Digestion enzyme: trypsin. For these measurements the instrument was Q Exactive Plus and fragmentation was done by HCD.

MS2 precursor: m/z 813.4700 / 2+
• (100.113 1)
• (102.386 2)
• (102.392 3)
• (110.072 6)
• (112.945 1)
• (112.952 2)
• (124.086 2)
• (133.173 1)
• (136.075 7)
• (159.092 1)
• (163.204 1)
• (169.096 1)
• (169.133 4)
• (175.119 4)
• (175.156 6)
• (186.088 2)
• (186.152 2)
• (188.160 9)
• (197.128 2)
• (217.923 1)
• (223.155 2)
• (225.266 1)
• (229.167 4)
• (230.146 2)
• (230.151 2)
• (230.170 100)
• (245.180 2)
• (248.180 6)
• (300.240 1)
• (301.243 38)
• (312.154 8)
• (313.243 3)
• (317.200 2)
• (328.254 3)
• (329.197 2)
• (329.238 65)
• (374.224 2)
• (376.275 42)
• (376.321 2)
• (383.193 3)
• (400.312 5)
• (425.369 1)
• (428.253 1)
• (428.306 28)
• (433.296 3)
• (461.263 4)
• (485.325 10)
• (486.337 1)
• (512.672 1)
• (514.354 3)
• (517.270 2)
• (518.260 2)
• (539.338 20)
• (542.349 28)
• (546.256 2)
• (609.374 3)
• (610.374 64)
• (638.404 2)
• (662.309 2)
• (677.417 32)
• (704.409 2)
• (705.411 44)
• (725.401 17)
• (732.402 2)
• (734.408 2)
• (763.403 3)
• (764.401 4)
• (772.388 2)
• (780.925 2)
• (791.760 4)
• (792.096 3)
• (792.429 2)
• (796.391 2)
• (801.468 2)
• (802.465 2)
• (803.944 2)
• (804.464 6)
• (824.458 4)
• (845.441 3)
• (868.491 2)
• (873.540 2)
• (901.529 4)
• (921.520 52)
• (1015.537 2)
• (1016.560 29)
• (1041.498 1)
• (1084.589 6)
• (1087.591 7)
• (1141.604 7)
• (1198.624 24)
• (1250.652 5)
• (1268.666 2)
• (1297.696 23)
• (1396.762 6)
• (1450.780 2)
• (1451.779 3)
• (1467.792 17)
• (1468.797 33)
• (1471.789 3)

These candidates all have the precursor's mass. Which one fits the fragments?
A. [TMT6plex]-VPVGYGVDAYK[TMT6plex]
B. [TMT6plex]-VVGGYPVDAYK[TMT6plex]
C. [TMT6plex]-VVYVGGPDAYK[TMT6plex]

B = [TMT6plex]-VVGGYPVDAYK[TMT6plex]. The number of matched b and y ions is 12 for A, 20 for B and 12 for C.

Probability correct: 0.99
Fragment matches: {"y(1)": 376.275, "y(2)": 539.338, "y(3)": 610.374, "y(4)": 725.401, "y(6)": 921.520, "y(6)++": 461.263, "y(7)": 1084.589, "y(8)": 1141.604, "y(9)": 1198.624, "y(10)": 1297.696, "b(1)": 329.238, "b(2)": 428.306, "b(3)": 485.325, "b(4)": 542.349, "b(5)": 705.411, "b(6)": 802.465, "b(7)": 901.529, "b(8)": 1016.560, "b(9)": 1087.591, "b(10)": 1250.652, "a(1)": 301.243, "a(2)": 400.312, "a(4)": 514.354, "a(5)": 677.417, "a(7)": 873.540, "p-H2O++": 804.464, "internal-PV-CO": 169.133, "internal-PV": 197.128, "internal-PVD": 312.154, "internal-PVDA": 383.193, "internal-PVDAY": 546.256, "imm. Y": 136.075, "intact tag": 230.170}